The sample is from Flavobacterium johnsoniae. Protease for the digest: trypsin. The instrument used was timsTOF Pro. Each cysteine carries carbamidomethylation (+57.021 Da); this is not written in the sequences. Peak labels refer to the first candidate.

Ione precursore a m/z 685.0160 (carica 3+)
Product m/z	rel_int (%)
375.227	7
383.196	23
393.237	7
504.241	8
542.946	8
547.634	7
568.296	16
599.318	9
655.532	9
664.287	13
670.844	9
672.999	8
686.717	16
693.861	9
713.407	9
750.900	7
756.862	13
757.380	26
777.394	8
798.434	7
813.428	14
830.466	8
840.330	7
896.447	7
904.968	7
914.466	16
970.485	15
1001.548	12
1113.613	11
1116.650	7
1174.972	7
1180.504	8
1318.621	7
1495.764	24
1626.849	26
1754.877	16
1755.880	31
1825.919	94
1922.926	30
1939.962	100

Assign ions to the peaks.
375.227: y3+
504.241: y9++
568.296: y10++
756.862: y13++
777.394: y7+
813.428: y14++
970.485: y17++
1754.877: y15+
1755.880: y15+ iso1
1825.919: y16+
1922.926: y17-NH3+
1939.962: y17+

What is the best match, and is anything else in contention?
INAEIETFKTESDSLVEK (confidence 99%)